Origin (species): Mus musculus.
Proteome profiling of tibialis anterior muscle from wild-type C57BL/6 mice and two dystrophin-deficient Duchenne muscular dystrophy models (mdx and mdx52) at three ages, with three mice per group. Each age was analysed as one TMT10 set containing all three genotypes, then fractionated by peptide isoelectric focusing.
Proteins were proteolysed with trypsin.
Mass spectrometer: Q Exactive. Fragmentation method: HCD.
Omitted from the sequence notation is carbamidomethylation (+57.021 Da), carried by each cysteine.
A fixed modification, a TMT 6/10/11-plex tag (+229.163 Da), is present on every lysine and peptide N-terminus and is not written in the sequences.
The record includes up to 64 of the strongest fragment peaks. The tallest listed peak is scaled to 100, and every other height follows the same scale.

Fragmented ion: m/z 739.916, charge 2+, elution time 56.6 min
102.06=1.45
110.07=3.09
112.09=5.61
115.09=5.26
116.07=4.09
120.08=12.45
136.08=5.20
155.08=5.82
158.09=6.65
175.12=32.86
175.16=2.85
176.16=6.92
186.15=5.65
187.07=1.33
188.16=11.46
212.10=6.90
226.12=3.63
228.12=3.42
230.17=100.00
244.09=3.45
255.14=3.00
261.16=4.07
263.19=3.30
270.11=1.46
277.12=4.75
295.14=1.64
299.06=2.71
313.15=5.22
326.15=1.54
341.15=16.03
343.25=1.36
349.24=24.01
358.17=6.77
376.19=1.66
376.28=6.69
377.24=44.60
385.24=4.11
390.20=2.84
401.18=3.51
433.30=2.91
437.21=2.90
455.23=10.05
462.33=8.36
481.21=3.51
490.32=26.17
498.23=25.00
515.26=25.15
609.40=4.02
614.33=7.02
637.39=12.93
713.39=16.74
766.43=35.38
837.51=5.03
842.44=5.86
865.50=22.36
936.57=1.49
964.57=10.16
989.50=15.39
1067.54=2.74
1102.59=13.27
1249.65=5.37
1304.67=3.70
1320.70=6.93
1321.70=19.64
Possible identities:
- FLFEVVPGGER [99%]
Formula: C67[13C]4H108N15[15N]O18 | Calculated monoisotopic mass: 1477.8132 Da | Explained intensity: 78%
Fragment ions: 102.06: Imm-E, 112.09: Imm-R-NH3, 120.08: Imm-F, 155.08: internal PG, 158.09: y(1)-NH3, 175.12: y(1), 187.07: internal GE, 212.10: internal PGG, 230.17: intact tag, 244.09: internal GGE, 261.16: internal LF, 277.12: internal FE, 341.15: internal PGGE, 349.24: a(1), 376.19: internal FEV, 377.24: b(1), 390.20: internal LFE, 401.18: y(4)-NH3, 462.33: a(2), 490.32: b(2), 498.23: y(5)-NH3, 515.26: y(5), 609.40: a(3), 614.33: y(6), 637.39: b(3), 713.39: y(7), 766.43: b(4), 837.51: a(5), 842.44: y(8), 865.50: b(5), 936.57: a(6), 964.57: b(6), 989.50: y(9), 1102.59: y(10)